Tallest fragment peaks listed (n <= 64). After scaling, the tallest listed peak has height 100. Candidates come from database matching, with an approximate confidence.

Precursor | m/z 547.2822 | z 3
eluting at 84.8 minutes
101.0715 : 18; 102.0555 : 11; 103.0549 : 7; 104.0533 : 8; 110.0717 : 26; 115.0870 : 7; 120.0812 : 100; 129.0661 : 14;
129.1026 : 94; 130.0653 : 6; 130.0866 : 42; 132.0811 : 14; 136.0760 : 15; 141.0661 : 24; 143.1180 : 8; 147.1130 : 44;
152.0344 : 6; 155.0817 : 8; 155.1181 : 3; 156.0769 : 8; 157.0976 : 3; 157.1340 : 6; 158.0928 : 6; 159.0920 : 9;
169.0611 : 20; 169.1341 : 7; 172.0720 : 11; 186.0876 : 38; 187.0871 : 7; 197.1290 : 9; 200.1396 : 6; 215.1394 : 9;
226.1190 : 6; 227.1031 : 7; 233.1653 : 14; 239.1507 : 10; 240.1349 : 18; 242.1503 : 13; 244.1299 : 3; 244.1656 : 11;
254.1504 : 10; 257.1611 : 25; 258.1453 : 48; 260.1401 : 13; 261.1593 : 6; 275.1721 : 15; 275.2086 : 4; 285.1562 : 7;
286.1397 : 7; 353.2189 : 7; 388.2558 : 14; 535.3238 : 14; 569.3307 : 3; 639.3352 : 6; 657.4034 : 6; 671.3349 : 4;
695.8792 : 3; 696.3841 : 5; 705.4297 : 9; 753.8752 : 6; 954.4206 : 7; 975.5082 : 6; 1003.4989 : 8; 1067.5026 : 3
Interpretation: ANIMRM[+15.9949]SDGLFLQK, 50% / ANIM[+15.9949]RMSDGLFLQK, 45%
Protein: Isocitrate dehydrogenase [NAD] subunit alpha, mitochondrial (Idh3a, Q9D6R2) | Neutral mass: 1638.825 Da
Assignments, assuming the first:
101.0715  imm. Q
104.0533  imm. M
120.0812  imm. F
129.1026  y1-H2O
130.0866  y1-NH3
147.1130  y1
158.0928  a2
169.0611  b2-NH3
186.0876  b2
233.1653  int(LF-CO)
242.1503  int(LQ)
257.1611  y2-H2O
258.1453  y2-NH3
261.1593  int(LF)
275.1721  y2
286.1397  int(DGL)
353.2189  y6 2+
388.2558  y3
535.3238  y4
639.3352  y11-CH4SO 2+
671.3349  y11 2+
705.4297  y6

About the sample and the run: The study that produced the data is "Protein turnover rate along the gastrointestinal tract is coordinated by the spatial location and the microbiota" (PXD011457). Organism: Mus musculus. Sample conditions: fraction: SAX fraction pH 11. The peptides result from digestion with trypsin. Acquired with HCD fragmentation.